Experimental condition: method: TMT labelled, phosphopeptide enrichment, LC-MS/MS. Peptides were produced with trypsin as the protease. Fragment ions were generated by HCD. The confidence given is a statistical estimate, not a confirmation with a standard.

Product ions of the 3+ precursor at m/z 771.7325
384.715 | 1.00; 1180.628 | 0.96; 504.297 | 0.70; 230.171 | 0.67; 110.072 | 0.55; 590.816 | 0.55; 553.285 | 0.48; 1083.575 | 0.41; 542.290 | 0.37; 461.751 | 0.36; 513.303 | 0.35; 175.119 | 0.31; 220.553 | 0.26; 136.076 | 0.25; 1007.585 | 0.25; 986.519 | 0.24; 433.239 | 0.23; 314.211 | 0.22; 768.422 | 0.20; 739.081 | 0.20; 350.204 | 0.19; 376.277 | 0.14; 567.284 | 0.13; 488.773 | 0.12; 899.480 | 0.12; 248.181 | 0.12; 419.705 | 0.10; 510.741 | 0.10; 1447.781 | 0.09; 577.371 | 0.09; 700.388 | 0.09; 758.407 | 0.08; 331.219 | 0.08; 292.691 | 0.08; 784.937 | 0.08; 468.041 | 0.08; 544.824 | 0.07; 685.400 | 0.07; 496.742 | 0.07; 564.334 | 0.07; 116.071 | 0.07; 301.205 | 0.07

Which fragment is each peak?
110.072 → imm(H)
175.119 → y1+
230.171 → cleaved tag
292.691 → b3++
331.219 → b1+
350.204 → b4++
384.715 → b5-H3PO4++
433.239 → b6-H3PO4++
461.751 → b7-H3PO4++
510.741 → b7++
542.290 → y10++
567.284 → b8++
590.816 → y11++
700.388 → y5+
758.407 → b14-H3PO4++
768.422 → b5-H3PO4+
899.480 → y8+
986.519 → y9+
1083.575 → y10+
1180.628 → y11+
1447.781 → y14+

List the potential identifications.
(tmt)-TPRDS(ph)PGIPPSAGAHQLFR - confident

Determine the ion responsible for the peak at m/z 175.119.
What appears at m/z 175.119 is y1+, namely the last residue (R), charge 1+.